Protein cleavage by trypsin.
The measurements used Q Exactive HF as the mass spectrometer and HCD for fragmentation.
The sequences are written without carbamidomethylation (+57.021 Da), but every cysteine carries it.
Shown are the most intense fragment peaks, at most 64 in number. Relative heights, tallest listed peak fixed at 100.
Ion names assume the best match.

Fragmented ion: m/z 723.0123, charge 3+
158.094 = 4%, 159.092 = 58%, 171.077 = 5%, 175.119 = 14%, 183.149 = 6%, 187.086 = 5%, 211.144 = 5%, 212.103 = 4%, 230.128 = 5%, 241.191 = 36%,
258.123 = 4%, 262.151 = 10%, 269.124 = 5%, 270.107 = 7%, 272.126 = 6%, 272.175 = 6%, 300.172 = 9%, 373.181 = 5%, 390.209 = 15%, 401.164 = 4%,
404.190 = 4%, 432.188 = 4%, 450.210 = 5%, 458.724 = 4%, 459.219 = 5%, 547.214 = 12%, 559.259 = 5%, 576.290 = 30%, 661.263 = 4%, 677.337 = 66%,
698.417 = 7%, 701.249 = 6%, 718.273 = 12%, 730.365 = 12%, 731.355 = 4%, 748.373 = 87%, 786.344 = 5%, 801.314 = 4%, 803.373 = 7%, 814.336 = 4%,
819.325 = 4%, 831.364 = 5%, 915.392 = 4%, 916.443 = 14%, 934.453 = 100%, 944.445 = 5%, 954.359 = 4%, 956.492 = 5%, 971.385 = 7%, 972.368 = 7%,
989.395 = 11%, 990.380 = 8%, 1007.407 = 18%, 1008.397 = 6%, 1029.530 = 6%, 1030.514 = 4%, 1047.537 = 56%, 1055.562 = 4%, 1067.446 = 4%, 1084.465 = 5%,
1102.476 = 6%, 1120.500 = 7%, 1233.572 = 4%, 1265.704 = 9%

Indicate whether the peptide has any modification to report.
No, none to report.

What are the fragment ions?
175.119: y1 +R
262.151: y2 +S
390.209: y3 +Q
576.290: y4 +W
677.337: y5 +T
748.373: y6 +A
934.453: y7 +W
1047.537: y8 +I
1007.407: b10
1120.500: b11 +I
1233.572: b12 +I
158.094: y1-NH3
373.181: y3-NH3
559.259: y4-NH3
730.365: y6-H2O
916.443: y7-H2O
458.724: y7-H2O++
459.219: y7-NH3++
1029.530: y8-H2O
1030.514: y8-NH3
171.077: b2-H2O
272.126: b3-H2O
989.395: b10-H2O
990.380: b10-NH3
1102.476: b11-H2O
212.103: int. PN
230.128: int. WA-CO
258.123: int. WA
269.124: int. PNG
272.175: int. IW-CO
300.172: int. IW
432.188: int. PNGY
547.214: int. PNGYD
661.263: int. PNGYDN
159.092: imm. W

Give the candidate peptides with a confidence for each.
TSTPNGYDNGIIWATWQSR (very high)

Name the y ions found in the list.
y1, y2, y3, y4, y5, y6, y7 and y8.

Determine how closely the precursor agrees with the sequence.
By calculation the m/z is 723.0116, which means an error of +0.9 ppm.

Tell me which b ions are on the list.
b10, b11 and b12.

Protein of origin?
Fibrinogen gamma chain (FGG, A0A452RFM3, Ursus americanus), residues 383 to 401; the same sequence is also encoded elsewhere (other genes: 1).